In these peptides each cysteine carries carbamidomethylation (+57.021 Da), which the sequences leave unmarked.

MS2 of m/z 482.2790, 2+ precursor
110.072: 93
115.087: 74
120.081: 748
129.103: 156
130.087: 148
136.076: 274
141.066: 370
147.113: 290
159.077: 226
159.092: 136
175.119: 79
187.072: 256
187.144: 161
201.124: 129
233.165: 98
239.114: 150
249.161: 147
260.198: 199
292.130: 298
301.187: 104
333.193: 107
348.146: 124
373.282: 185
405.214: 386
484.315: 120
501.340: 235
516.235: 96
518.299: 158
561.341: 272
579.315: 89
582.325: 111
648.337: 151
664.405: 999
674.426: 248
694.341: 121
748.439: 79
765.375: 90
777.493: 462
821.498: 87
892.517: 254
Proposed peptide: ADIYQLLK
How sure: low, 50%
Other candidates: ADIYQLIK [low, 50%]
These differ only by I and L, which have the same mass.
Observed mass: 962.543 Da
Annotated peaks for the first candidate:
y1-H2O: 129.103
y1-NH3: 130.087
immonium Y: 136.076
y1: 147.113
a2: 159.077
b2: 187.072
y2: 260.198
YQ internal: 292.130
y3: 373.282
IYQ internal: 405.214
y4-NH3: 484.315
y4: 501.340
IYQL internal: 518.299
y5: 664.405
y6: 777.493
y7: 892.517

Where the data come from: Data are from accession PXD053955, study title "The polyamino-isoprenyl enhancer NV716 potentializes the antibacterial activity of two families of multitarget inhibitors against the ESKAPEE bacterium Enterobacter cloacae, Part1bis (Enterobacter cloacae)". This sample is of Enterobacter cloacae origin. Sample details: strain: ATCC 23355; material: cell lysate; extract: streptavidin enrichment of click-labelled proteins. Proteins were proteolysed with trypsin. Spectra from Q Exactive Plus. The software merged each recognised isotope cluster into one peak at charge 1.